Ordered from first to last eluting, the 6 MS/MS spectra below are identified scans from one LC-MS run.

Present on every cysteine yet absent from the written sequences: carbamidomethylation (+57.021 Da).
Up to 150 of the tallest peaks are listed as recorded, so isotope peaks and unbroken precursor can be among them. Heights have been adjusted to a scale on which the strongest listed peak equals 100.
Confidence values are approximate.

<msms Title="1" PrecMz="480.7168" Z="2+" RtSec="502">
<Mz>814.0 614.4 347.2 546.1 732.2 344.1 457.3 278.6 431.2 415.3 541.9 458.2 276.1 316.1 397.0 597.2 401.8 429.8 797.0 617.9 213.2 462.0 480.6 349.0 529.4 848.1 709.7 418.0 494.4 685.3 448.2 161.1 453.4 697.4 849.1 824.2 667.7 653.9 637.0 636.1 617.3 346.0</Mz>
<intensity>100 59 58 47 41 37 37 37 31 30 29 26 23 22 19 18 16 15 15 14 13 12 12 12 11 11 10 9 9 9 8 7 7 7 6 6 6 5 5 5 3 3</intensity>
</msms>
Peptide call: [Acetyl]-GEDAAQAEK
How sure: good, 95%
Cleavages seen: 6 of 8
Labelled peaks: 614.4 -> b6, 347.2 -> y3, 546.1 -> y5, 732.2 -> y7, 344.1 -> b3, 431.2 -> y8^2, 415.3 -> b4, 276.1 -> y2, 316.1 -> a3, 397.0 -> b4-H2O, 597.2 -> b6-NH3, 685.3 -> b7, 617.3 -> y6

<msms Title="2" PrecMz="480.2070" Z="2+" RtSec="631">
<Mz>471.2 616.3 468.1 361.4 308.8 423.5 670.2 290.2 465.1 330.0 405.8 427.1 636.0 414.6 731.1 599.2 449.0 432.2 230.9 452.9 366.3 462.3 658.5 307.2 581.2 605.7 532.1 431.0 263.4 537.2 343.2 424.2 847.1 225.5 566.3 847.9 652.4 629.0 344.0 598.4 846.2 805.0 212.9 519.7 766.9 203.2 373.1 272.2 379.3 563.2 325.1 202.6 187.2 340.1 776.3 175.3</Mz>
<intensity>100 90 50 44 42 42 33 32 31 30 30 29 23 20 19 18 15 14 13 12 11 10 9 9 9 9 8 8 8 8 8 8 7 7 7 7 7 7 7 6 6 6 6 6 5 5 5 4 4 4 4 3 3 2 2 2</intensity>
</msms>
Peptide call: [Acetyl]-ADDPSAADR
How sure: firm, 98%
Cleavages seen: 6 of 8
Labelled peaks: 471.2 -> parent-H2O^2, 616.3 -> y6, 308.8 -> y6^2, 423.5 -> y8^2, 670.2 -> b7, 290.2 -> y2, 414.6 -> y8-H2O^2, 599.2 -> b6, 432.2 -> y4, 366.3 -> y7^2, 581.2 -> b6-H2O, 343.2 -> y3-H2O, 598.4 -> y6-H2O, 272.2 -> y2-H2O

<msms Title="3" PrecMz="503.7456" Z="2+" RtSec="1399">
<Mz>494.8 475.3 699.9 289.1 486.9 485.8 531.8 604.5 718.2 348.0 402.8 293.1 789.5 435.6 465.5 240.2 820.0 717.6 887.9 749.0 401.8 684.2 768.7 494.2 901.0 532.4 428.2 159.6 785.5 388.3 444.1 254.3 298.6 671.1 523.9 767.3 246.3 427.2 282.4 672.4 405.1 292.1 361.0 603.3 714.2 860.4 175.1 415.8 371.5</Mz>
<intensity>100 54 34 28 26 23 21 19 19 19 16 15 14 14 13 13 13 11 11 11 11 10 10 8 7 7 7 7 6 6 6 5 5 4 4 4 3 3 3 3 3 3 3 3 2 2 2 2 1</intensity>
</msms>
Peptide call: [Gln->pyro-Glu]-QQYESVAAK
How sure: good, 90%
Cleavages seen: 7 of 8
Labelled peaks: 494.8 -> parent-H2O^2, 475.3 -> y5, 289.1 -> y3, 604.5 -> y6, 718.2 -> b6, 789.5 -> b7, 240.2 -> b2, 388.3 -> y4, 767.3 -> y7, 860.4 -> b8

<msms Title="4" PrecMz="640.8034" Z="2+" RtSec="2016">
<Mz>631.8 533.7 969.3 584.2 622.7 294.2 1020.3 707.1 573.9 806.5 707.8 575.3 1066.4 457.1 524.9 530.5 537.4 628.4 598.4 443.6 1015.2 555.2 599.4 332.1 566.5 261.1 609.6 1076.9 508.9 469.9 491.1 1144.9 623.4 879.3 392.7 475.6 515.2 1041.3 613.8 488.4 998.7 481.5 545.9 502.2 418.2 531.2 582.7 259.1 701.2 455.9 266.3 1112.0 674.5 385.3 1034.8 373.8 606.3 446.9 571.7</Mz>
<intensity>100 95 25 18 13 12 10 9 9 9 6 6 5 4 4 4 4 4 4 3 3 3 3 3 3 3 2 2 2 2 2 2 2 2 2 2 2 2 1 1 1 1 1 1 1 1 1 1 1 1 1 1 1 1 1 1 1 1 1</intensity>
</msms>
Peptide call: [Acetyl]-ATPYVTDETGGK
How sure: good, 85%
Cleavages seen: 7 of 11
Labelled peaks: 631.8 -> parent-H2O^2, 533.7 -> y10^2, 969.3 -> y9, 584.2 -> y11^2, 1020.3 -> b9, 707.1 -> y7, 573.9 -> b5, 806.5 -> y8, 1066.4 -> y10, 457.1 -> b4-H2O, 261.1 -> y3, 491.1 -> y5

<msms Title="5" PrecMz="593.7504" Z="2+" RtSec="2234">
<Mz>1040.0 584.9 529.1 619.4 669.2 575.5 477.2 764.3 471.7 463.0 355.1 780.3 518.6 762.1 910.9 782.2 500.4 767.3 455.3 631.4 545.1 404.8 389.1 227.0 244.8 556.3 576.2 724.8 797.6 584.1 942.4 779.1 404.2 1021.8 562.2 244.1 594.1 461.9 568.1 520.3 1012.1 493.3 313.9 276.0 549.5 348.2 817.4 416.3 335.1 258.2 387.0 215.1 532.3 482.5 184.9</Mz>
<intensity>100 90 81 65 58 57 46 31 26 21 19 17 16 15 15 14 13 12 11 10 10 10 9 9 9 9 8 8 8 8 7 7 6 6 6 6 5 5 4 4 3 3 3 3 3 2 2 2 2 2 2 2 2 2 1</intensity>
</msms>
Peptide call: [Acetyl]-SDCYTELEK
How sure: firm, 98%
Cleavages seen: 8 of 8
Labelled peaks: 1040.0 -> b8, 584.9 -> parent-H2O^2, 529.1 -> y8^2, 619.4 -> y5, 669.2 -> b5, 471.7 -> y7^2, 910.9 -> b7, 782.2 -> y6, 404.8 -> b3, 389.1 -> y3, 227.0 -> b2-H2O, 244.8 -> b2, 568.1 -> b4, 1012.1 -> a8, 276.0 -> y2

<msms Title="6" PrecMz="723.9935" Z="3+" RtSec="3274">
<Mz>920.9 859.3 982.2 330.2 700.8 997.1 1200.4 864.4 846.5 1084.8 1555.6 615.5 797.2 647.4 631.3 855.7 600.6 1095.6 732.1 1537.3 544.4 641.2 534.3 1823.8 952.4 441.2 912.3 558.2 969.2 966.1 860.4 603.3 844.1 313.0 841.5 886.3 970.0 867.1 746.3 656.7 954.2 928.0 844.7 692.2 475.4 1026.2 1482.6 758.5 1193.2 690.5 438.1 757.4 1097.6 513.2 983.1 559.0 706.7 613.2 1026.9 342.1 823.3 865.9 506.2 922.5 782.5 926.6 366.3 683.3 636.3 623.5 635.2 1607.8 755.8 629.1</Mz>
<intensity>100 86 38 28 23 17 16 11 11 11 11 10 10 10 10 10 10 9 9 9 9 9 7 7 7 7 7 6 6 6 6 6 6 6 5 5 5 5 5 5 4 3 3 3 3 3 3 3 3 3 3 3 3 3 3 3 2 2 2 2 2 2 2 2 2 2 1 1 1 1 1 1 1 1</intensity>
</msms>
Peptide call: ATGEGGASDLPEDPDEDAIPIT
How sure: good, 90%
Cleavages seen: 9 of 21
Labelled peaks: 920.9 -> b19^2, 859.3 -> b10, 330.2 -> y3, 1200.4 -> b13, 864.4 -> b18^2, 647.4 -> y12-H2O^2, 631.3 -> b8, 855.7 -> b18-H2O^2, 600.6 -> b13^2, 544.4 -> b7, 860.4 -> b10 iso1, 603.3 -> a8, 841.5 -> b10-H2O, 746.3 -> b9, 1026.2 -> b21^2, 758.5 -> y7, 613.2 -> b8-H2O

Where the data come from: Source organism: Homo sapiens. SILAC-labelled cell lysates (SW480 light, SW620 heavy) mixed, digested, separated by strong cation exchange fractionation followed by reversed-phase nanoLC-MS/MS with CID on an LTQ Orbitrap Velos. The sample: material: cultured cells; health: colorectal cancer; mixed cell lines: SW480 (non-metastatic) and SW620 (metastatic). The digestion used trypsin. Run on LTQ Orbitrap Velos. Fragment m/z values are accurate only to about 0.5.